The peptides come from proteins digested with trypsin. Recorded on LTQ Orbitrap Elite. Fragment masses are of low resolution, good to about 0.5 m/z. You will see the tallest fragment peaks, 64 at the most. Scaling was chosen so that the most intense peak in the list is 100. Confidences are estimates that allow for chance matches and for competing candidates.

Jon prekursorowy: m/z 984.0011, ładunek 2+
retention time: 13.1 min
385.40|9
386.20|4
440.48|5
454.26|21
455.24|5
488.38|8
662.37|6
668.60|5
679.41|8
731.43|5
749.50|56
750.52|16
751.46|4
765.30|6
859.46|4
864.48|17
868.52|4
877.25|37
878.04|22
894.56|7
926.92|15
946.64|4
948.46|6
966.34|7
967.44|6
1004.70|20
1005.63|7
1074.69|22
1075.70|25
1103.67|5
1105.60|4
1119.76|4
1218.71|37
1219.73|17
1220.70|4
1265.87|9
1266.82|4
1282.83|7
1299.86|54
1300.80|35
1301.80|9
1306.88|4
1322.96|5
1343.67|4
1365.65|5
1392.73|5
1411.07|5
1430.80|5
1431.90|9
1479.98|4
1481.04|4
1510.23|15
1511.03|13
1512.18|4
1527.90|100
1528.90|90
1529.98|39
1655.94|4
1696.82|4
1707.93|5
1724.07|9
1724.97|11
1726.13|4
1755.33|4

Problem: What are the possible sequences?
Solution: DVPKPMPQPIDSSSPFPK, 99%

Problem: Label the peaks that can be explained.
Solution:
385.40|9 [unassigned]
386.20|4 [unassigned]
440.48|5 [b4]
454.26|21 [unassigned]
455.24|5 [unassigned]
488.38|8 [y4]
662.37|6 [y6]
668.60|5 [b6]
679.41|8 [unassigned]
731.43|5 [unassigned]
749.50|56 [y7]
750.52|16 [y7+i]
751.46|4 [unassigned]
765.30|6 [unassigned]
859.46|4 [unassigned]
864.48|17 [y8]
868.52|4 [unassigned]
877.25|37 [y16(2+)]
878.04|22 [unassigned]
894.56|7 [unassigned]
926.92|15 [y17(2+)]
946.64|4 [unassigned]
948.46|6 [unassigned]
966.34|7 [unassigned]
967.44|6 [unassigned]
1004.70|20 [unassigned]
1005.63|7 [unassigned]
1074.69|22 [y10]
1075.70|25 [a10]
1103.67|5 [b10]
1105.60|4 [unassigned]
1119.76|4 [unassigned]
1218.71|37 [b11]
1219.73|17 [b11+i]
1220.70|4 [unassigned]
1265.87|9 [unassigned]
1266.82|4 [unassigned]
1282.83|7 [y12-NH3]
1299.86|54 [y12]
1300.80|35 [y12+i]
1301.80|9 [unassigned]
1306.88|4 [unassigned]
1322.96|5 [unassigned]
1343.67|4 [unassigned]
1365.65|5 [unassigned]
1392.73|5 [b13]
1411.07|5 [unassigned]
1430.80|5 [y13]
1431.90|9 [unassigned]
1479.98|4 [b14]
1481.04|4 [b14+i]
1510.23|15 [unassigned]
1511.03|13 [unassigned]
1512.18|4 [unassigned]
1527.90|100 [y14]
1528.90|90 [y14+i]
1529.98|39 [unassigned]
1655.94|4 [y15]
1696.82|4 [unassigned]
1707.93|5 [unassigned]
1724.07|9 [b16]
1724.97|11 [b16+i]
1726.13|4 [unassigned]
1755.33|4 [unassigned]

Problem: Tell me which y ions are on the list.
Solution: y4, y6, y7, y8, y10, y12, y13, y14, y15, y16 and y17.

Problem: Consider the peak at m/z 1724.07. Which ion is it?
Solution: m/z 1724.07 corresponds to b16, i.e. the first 16 residues (DVPKPMPQPIDSSSPF), charge 1+.

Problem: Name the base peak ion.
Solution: The peak at m/z 1527.90 belongs to y14, i.e. the last 14 residues (PMPQPIDSSSPFPK), charge 1+.

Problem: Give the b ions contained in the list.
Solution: b4, b6, b10, b11, b13, b14 and b16.